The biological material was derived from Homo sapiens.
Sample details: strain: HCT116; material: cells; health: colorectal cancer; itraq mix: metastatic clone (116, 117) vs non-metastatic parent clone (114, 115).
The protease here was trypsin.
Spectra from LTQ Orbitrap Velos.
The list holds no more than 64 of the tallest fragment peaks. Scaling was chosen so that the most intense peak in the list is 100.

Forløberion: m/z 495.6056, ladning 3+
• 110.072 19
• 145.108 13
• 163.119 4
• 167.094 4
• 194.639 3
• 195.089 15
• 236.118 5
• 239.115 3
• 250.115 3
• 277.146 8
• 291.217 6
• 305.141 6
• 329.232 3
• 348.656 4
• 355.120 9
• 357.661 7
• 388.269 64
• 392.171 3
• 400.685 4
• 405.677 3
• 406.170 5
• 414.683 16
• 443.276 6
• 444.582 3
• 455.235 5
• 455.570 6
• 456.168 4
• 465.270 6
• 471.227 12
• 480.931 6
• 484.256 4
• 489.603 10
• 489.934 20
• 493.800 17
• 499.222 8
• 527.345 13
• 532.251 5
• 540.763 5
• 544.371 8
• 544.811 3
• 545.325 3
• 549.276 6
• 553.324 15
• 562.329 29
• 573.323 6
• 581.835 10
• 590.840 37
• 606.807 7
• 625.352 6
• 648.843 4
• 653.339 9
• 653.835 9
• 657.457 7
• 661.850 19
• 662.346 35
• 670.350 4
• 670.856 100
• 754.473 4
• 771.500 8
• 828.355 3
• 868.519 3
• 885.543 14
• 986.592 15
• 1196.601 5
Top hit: [iTRAQ4plex]-C[Carbamidomethyl]GHTNNLRPK[iTRAQ4plex] 0.99
Modifications: an iTRAQ 4-plex tag on the N-terminus, carbamidomethylation on C1 and an iTRAQ 4-plex tag on K10
Calculated mass: 1483.7922 Da
Backbone bonds with an ion: 9 of 9
Protein: Ubiquitin-ribosomal protein eL40 fusion protein (UBA52, P62987)
Protein's organism: Homo sapiens
Precursor neutral mass: 1483.795 Da
Order not shown by the fragments: none
Annotation:
• 110.072 19 "Imm-H"
• 145.108 13 "tag ion"
• 163.119 4 "unassigned"
• 167.094 4 "internal-GH-CO"
• 194.639 3 "y2++"
• 195.089 15 "internal-GH"
• 236.118 5 "unassigned"
• 239.115 3 "internal-HT"
• 250.115 3 "b3++"
• 277.146 8 "a1+"
• 291.217 6 "y1+"
• 305.141 6 "b1+"
• 329.232 3 "y4++"
• 348.656 4 "b5-H2O++"
• 355.120 9 "unassigned"
• 357.661 7 "b5++"
• 388.269 64 "y2+"
• 392.171 3 "unassigned"
• 400.685 4 "unassigned"
• 405.677 3 "b6-H2O++"
• 406.170 5 "b6-NH3++"
• 414.683 16 "b6++"
• 443.276 6 "y6++"
• 444.582 3 "unassigned"
• 455.235 5 "unassigned"
• 455.570 6 "unassigned"
• 456.168 4 "unassigned"
• 465.270 6 "unassigned"
• 471.227 12 "b7++"
• 480.931 6 "unassigned"
• 484.256 4 "unassigned"
• 489.603 10 "precursor-H2O+++"
• 489.934 20 "precursor-NH3+++"
• 493.800 17 "y7++"
• 499.222 8 "b3+"
• 527.345 13 "y3-NH3+"
• 532.251 5 "unassigned"
• 540.763 5 "b8-NH3++"
• 544.371 8 "y3+"
• 544.811 3 "unassigned"
• 545.325 3 "unassigned"
• 549.276 6 "b8++"
• 553.324 15 "y8-H2O++"
• 562.329 29 "y8++"
• 573.323 6 "unassigned"
• 581.835 10 "y9-H2O++"
• 590.840 37 "y9++"
• 606.807 7 "unassigned"
• 625.352 6 "unassigned"
• 648.843 4 "unassigned"
• 653.339 9 "unassigned"
• 653.835 9 "unassigned"
• 657.457 7 "y4+"
• 661.850 19 "unassigned"
• 662.346 35 "unassigned"
• 670.350 4 "unassigned"
• 670.856 100 "unassigned"
• 754.473 4 "y5-NH3+"
• 771.500 8 "y5+"
• 828.355 3 "b6+"
• 868.519 3 "y6-NH3+"
• 885.543 14 "y6+"
• 986.592 15 "y7+"
• 1196.601 5 "unassigned"